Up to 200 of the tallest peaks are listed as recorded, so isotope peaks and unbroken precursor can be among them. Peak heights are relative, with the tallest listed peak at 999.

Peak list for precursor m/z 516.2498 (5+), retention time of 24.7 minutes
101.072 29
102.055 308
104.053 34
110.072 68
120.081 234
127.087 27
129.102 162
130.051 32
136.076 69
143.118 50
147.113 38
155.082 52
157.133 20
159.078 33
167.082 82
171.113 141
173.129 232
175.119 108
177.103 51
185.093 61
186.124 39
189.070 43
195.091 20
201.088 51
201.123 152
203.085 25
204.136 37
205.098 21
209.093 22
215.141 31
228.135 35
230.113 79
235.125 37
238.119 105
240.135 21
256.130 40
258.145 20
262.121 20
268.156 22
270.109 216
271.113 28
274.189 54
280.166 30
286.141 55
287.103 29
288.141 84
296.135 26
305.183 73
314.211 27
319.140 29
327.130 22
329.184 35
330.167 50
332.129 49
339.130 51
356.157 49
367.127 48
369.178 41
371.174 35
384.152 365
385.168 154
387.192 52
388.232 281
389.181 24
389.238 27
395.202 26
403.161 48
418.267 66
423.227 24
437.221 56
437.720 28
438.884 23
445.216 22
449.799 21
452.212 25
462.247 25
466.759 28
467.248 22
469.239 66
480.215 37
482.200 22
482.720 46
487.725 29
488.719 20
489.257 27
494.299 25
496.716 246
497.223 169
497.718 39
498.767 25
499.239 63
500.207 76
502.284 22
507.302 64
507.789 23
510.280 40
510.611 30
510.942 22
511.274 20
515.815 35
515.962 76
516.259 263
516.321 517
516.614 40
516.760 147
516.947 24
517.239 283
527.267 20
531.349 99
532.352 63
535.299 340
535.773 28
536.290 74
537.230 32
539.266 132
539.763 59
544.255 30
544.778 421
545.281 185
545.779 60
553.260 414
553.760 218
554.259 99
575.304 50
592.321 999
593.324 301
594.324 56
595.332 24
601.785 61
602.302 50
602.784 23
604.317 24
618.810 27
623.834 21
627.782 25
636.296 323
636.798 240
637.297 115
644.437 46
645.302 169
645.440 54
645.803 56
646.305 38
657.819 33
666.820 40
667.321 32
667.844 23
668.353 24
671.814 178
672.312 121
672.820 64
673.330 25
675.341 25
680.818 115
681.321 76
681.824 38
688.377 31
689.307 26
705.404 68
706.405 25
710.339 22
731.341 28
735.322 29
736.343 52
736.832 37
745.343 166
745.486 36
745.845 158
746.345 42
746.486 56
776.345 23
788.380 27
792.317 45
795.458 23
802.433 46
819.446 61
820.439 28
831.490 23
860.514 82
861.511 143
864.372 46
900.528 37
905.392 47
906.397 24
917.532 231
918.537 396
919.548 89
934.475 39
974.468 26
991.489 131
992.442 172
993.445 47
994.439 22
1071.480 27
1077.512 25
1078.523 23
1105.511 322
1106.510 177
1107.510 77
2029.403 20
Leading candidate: TVEMHHEQLPSAEPGDNIGFNVR
Assignment confidence: confident, 99%
Close rivals: none in contention
Mods: none; Formula: C110H169N33O37S; Theoretical neutral mass: 2576.2078 Da; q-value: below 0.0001; Protein match: Elongation factor 1-alpha (tuf, Q6LXI1); Taxon: Methanococcus maripaludis
Peak identities:
| m/z | ion |
|---|---|
| 175.119 | y1 +R |
| 274.189 | y2 +V |
| 388.232 | y3 +N |
| 535.299 | y4 +F |
| 268.156 | y4++ |
| 592.321 | y5 +G |
| 705.404 | y6 +I |
| 819.446 | y7 +N |
| 934.475 | y8 +D |
| 991.489 | y9 +G |
| 544.778 | y10++ +P |
| 201.123 | b2 +TV |
| 330.167 | b3 +E |
| 735.322 | b6 +MHH |
| 864.372 | b7 +E |
| 496.716 | b8++ +Q |
| 1105.511 | b9 +L |
| 553.260 | b9++ |
| 369.178 | b9+++ |
| 601.785 | b10++ +P |
| 645.302 | b11++ +S |
| 680.818 | b12++ +A |
| 745.343 | b13++ +E |
| 688.377 | y6-NH3 |
| 974.468 | y9-NH3 |
| 535.773 | y10-H2O++ |
| 544.255 | b9-H2O++ |
| 636.296 | b11-H2O++ |
| 671.814 | b12-H2O++ |
| 736.343 | b13-H2O++ |
| 736.832 | b13-NH3++ |
| 173.129 | a2 |
| 1077.512 | a9 |
| 127.087 | int. PG-CO |
| 155.082 | int. PG |
| 159.078 | int. SA |
| 167.082 | int. PS-H2O |
| 177.103 | int. GF-CO |
| 185.093 | int. PS |
| 201.088 | int. AE |
| 205.098 | int. GF |
| 228.135 | int. NI |
| 238.119 | int. PSA-H2O |
| 256.130 | int. PSA |
| 262.121 | int. FN |
| 270.109 | int. PGD |
| 319.140 | int. GFN |
| 384.152 | int. PGDN |
| 554.259 | int. PGDNIG |
| 101.072 | imm. Q |
| 102.055 | imm. E |
| 104.053 | imm. M |
| 110.072 | imm. H |
| 120.081 | imm. F |
| 271.113 | int. PGD iso1 |
| 389.238 | y3 iso1 |
| 545.281 | y10++ iso1 |
| 545.779 | y10++ iso2 |
| 553.760 | b9++ iso1 |
| 593.324 | y5 iso1 |
| 594.324 | y5 iso2 |
| 595.332 | y5 iso3 |
| 636.798 | b11-H2O++ iso1 |
| 637.297 | b11-H2O++ iso2 |
| 645.803 | b11++ iso1 |
| 646.305 | b11++ iso2 |
| 672.312 | b12-H2O++ iso1 |
| 672.820 | b12-H2O++ iso2 |
| 681.321 | b12++ iso1 |
| 681.824 | b12++ iso2 |
| 706.405 | y6 iso1 |
| 745.845 | b13++ iso1 |
| 746.345 | b13++ iso2 |
| 1078.523 | a9 iso1 |
| 1106.510 | b9 iso1 |
| 1107.510 | b9 iso2 |
Probably mixed in: IGDTIILTGK [z=2] - y1 147.113, b2 171.113, y2 204.136, b3 286.141, y3 305.183, y4 418.267, y5 531.349, y6 644.437, y7 745.486, y8 860.514, y9 917.532

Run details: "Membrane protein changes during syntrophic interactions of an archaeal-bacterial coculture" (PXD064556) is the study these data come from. Organisms in this study: Nitratidesulfovibrio vulgaris str. Hildenborough and Methanococcus maripaludis S2. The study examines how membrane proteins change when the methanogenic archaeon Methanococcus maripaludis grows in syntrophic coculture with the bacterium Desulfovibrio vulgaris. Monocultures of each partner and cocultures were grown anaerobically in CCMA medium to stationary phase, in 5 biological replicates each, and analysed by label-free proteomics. The sample: treatment: monoculture; material: whole cells; medium: CCMA medium, anaerobic, 37 °C; time: stationary phase. The sample was digested using trypsin. The instrument was Orbitrap Exploris 480, and the fragmentation method was HCD.